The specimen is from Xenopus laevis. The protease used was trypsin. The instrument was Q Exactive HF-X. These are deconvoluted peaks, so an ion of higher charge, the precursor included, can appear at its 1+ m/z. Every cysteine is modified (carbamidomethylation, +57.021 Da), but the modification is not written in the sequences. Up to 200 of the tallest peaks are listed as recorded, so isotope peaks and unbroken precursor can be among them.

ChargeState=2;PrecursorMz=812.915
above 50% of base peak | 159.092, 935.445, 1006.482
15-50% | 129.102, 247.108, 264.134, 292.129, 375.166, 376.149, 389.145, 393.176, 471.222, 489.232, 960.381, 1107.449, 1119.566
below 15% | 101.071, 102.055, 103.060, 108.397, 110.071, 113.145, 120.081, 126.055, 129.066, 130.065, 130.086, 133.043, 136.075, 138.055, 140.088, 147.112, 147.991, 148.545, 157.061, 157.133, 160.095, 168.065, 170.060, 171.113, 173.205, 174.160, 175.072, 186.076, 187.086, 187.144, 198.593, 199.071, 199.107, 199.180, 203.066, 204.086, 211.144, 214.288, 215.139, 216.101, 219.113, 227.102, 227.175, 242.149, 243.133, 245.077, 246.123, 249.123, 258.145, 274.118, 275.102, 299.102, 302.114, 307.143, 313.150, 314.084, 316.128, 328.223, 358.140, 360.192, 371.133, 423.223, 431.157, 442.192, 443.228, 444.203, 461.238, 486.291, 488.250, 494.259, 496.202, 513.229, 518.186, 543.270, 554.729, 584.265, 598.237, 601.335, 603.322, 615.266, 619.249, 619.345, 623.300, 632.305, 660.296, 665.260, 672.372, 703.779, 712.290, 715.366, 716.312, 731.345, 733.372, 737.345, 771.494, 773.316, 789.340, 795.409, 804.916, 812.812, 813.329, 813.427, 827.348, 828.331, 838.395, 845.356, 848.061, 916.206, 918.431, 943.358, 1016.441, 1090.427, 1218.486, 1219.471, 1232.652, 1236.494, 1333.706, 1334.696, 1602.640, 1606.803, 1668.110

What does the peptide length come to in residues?
Its length is 14 residues.

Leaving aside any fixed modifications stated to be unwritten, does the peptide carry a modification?
No reportable modification.

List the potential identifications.
QYTLLAPTNEAFEK
P(correct): 99%

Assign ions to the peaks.
935.445,y8
1006.482,y9
264.134,a2
1119.566,y10
129.102,y1-H2O
292.129,b2
489.232,b4-NH3
376.149,b3-NH3
375.166,b3-H2O
393.176,b3
513.229,int. PTNEA
274.118,b2-H2O
1232.652,y11
120.081,imm F
488.250,b4-H2O
1333.706,y12
442.192,int. PTNE
494.259,y4
328.223,int. TLL
147.112,y1
136.075,imm Y
215.139,int. TL
672.372,b6-H2O
601.335,b5-H2O
275.102,b2-NH3
423.223,y3
838.395,y7
102.055,imm E
130.086,y1-NH3
187.144,int. TL-CO
313.150,int. PTN
101.071,a1
258.145,y2-H2O
623.300,y5
660.296,int. PTNEAF
171.113,int. PT-CO
199.180,int. LL-CO
737.345,y6
219.113,int. AF
227.175,int. LL
619.345,b5
199.107,int. PT
103.060,imm E iso1

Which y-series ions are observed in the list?
y1, y3, y4, y5, y6, y7, y8, y9, y10, y11 and y12.

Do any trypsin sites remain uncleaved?
None present.